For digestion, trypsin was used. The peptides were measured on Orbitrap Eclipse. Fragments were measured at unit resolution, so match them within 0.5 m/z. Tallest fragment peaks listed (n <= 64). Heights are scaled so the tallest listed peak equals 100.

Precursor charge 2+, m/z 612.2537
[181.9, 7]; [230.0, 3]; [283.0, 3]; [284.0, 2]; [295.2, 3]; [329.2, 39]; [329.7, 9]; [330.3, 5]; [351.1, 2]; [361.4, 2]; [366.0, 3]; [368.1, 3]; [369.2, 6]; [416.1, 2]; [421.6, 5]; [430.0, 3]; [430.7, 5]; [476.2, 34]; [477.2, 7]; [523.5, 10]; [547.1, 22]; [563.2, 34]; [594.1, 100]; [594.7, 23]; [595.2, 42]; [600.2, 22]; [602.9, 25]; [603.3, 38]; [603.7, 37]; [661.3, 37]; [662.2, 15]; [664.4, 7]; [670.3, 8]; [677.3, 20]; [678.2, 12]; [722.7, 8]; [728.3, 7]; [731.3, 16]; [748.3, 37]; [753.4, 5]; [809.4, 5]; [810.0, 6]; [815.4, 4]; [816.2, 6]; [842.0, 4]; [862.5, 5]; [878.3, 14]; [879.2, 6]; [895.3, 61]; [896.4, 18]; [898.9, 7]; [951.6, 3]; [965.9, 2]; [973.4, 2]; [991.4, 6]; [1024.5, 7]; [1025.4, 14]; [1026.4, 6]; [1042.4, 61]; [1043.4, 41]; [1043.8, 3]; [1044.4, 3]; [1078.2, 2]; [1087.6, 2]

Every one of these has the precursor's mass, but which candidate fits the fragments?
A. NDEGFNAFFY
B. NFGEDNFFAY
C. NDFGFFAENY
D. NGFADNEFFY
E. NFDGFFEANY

A

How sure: 0.99
Peak assignments: 181.9 is y1; 230.0 is b2; 329.2 is y2; 416.1 is b4; 476.2 is y3; 477.2 is y3 13C; 547.1 is y4; 563.2 is b5; 603.3 is precursor-H2O++; 661.3 is y5; 662.2 is y5 13C; 677.3 is b6; 731.3 is b7-NH3; 748.3 is b7; 878.3 is b8-NH3; 879.2 is b8-NH3 13C; 895.3 is b8; 896.4 is b8 13C; 1024.5 is b9-H2O; 1025.4 is b9-NH3; 1026.4 is b9-NH3 13C; 1042.4 is b9; 1043.4 is b9 13C